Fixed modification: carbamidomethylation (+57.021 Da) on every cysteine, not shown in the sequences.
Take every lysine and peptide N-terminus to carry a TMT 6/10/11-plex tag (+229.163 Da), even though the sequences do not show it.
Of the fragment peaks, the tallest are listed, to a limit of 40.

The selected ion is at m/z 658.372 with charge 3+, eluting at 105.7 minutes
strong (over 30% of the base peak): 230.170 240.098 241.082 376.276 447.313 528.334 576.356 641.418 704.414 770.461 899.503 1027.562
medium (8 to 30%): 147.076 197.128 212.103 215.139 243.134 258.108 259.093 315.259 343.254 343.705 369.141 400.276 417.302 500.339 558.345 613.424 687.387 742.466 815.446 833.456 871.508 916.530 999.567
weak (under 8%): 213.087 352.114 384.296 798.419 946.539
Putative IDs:
1) IGQLEEQLEQEAK, confident, 99%
Mods: only the fixed ones
Intensity explained: 92%
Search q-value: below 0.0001
Precursor neutral mass: 1972.094 Da
Residues the ladder does not order: none
Interpreted peaks:
internal-LE-CO	215.14
tag ion	230.17
internal-EQ-H2O	240.10
internal-EE-H2O	241.08
internal-LE	243.13
internal-EQ	258.11
internal-EE	259.09
a1	315.26
b1	343.25
y4-H2O 2+	343.71
y1	376.28
b2	400.28
y2	447.31
a3	500.34
b3	528.33
y3-H2O	558.35
y3	576.36
a4	613.42
b4	641.42
y4-NH3	687.39
y4	704.41
a5	742.47
b5	770.46
y5-H2O	815.45
y5	833.46
a6	871.51
b6	899.50
y6	946.54
a7	999.57
b7	1027.56

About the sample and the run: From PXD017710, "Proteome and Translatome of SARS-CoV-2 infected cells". Source organism: Homo sapiens. Experimental condition: run type: fraction series; material: cells; fraction: 2. Protease: trypsin. Tandem mass spectra were obtained on Q Exactive HF by means of HCD fragmentation.